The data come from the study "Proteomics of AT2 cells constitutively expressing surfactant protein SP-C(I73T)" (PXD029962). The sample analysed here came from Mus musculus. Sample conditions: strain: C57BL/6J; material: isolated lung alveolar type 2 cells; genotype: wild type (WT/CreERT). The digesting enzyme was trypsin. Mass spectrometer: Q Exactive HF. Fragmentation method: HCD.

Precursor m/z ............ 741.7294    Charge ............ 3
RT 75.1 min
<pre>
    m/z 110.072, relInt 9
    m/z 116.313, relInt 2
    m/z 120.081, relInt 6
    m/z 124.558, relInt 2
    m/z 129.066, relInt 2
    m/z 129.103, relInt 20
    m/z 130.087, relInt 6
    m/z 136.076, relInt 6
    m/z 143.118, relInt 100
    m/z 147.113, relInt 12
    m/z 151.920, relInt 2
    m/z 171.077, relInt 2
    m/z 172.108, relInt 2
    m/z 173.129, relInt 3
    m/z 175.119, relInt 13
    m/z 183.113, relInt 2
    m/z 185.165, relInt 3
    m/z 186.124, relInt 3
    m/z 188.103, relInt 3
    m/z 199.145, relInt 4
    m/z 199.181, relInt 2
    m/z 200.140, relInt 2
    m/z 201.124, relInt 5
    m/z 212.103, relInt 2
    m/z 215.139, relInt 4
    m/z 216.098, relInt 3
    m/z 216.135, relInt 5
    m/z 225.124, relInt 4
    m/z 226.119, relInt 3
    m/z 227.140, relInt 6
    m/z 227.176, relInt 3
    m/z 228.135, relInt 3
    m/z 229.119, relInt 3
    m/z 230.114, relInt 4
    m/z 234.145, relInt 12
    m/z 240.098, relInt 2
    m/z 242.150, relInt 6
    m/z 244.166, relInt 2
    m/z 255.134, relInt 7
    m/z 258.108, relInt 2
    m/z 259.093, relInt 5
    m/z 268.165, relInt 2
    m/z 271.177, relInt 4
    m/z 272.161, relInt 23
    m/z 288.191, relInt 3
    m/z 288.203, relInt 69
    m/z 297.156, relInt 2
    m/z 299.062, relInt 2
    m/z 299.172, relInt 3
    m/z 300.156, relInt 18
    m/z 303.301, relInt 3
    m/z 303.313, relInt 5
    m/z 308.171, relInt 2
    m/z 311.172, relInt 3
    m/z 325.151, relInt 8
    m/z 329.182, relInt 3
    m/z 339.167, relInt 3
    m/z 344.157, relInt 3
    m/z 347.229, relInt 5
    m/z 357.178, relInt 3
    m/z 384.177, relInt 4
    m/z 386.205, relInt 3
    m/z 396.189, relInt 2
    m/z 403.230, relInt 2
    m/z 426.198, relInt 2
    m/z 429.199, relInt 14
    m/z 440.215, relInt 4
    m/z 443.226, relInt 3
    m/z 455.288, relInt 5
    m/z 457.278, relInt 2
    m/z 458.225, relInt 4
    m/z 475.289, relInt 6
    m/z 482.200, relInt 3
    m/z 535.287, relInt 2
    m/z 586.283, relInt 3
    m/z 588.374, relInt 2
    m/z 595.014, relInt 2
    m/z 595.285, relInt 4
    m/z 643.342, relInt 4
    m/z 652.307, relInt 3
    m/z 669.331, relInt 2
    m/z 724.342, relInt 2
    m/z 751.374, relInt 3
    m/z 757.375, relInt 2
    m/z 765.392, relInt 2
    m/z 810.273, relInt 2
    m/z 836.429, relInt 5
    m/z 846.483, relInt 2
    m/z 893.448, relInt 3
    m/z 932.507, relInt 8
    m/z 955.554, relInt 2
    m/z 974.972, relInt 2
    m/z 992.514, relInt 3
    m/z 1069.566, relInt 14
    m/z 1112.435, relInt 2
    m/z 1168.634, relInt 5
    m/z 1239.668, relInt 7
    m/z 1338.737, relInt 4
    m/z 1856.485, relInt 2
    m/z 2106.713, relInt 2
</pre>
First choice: [Carbamidomethyl]-IEELNTQVAVHSEQIQISK
Conf.: medium, 70%
What each peak is: {"y1": 147.113, "y2": 234.145, "y3": 347.229, "y4": 475.289, "y5": 588.374, "y8": 932.507, "y9": 1069.566, "y9²⁺": 535.287, "y10": 1168.634, "y11": 1239.668, "y12": 1338.737, "b2": 300.156, "b3": 429.199, "b6": 757.375, "y1-H2O": 129.103, "y1-NH3": 130.087, "y2-H2O": 216.135, "y4-H2O": 457.278, "a1": 143.118, "a2": 272.161, "int. IS-CO": 173.129, "int. IS-H2O": 183.113, "int. NT-CO": 188.103, "int. LN-CO": 200.140, "int. IS": 201.124, "int. TQ-H2O": 212.103, "int. NT": 216.098, "int. LN": 228.135, "int. TQ": 230.114, "int. EQ-H2O": 240.098, "int. QI": 242.150, "int. EQ": 258.108, "int. EE": 259.093, "int. QVA": 299.172, "int. AVH": 308.171, "int. LNT-H2O": 311.172, "int. LNT": 329.182, "int. ELN-H2O": 339.167, "int. NTQ": 344.157, "int. ELN": 357.178, "int. NTQV": 443.226, "int. ELNT": 458.225, "int. HSEQ": 482.200, "H immonium": 110.072}